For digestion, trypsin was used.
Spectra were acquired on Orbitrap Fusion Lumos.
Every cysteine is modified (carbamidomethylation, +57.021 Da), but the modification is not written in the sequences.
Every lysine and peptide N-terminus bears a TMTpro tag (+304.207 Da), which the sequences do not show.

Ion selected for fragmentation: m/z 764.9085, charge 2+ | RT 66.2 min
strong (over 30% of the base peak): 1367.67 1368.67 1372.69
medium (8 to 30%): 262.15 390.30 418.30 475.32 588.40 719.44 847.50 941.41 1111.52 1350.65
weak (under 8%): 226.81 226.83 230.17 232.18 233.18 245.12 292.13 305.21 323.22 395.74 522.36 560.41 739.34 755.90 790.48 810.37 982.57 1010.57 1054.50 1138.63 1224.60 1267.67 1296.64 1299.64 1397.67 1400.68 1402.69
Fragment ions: 245.12 y2-NH3, 262.15 y2, 292.13 internal-AGY, 305.21 cleaved tag, 390.30 a1, 418.30 b1, 475.32 b2, 560.41 a3, 588.40 b3, 719.44 b4, 739.34 y6, 755.90 precursor-H2O^2+, 790.48 b5, 810.37 y7, 847.50 b6, 941.41 y8, 982.57 a7, 1010.57 b7, 1054.50 y9, 1111.52 y10, 1138.63 b8, 1267.67 b9
Match: LGLMAGYQESR, 0.99
Modifications: only the fixed ones
Formula: C60[13C]7H110N16[15N]2O20S
Monoisotopic mass: 1527.8040 Da
Share of listed intensity explained: 40%
Backbone bonds with an ion: 9 of 10
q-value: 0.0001